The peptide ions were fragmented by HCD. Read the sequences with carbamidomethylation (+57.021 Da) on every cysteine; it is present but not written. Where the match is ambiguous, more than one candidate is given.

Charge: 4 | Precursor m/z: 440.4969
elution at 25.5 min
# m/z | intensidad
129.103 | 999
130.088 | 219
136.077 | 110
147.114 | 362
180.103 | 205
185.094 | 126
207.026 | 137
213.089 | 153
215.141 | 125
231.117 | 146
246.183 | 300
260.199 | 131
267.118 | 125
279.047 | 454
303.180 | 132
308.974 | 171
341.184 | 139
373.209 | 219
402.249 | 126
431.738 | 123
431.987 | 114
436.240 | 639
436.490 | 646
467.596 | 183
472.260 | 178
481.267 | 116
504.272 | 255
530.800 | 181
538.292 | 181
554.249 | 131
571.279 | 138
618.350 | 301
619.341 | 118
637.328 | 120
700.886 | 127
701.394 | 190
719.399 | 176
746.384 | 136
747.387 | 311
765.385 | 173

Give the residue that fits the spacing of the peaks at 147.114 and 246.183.
It works out to 99.069, which fits valine (V) (residue mass 99.068).

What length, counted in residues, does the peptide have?
Residues: 15.

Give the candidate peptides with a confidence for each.
KETPDKVELSKEEVK (confidence 0.99)

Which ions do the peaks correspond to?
[(147.11, "y1"), (246.18, "y2"), (504.27, "y4"), (719.40, "y6"), (481.27, "y8(2+)"), (530.80, "y9(2+)"), (700.89, "y12(2+)"), (467.60, "y12(3+)"), (180.10, "b3(2+)"), (571.28, "b5"), (538.29, "b14(3+)"), (129.10, "y1-H2O"), (130.09, "y1-NH3"), (701.39, "y6-H2O"), (472.26, "y8-H2O(2+)"), (341.18, "b3-H2O"), (554.25, "b5-NH3"), (619.34, "b11-H2O(2+)"), (436.24, "prec-NH3(4+)"), (185.09, "int(PD-CO)"), (213.09, "int(PD)"), (436.49, "prec-NH3(4+) M+1")]

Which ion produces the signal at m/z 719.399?
That's y6 at m/z 719.399, in other words the last 6 residues (SKEEVK), charge 1+.

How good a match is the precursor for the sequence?
The theoretical m/z is 440.4926, which gives an error of +9.9 ppm.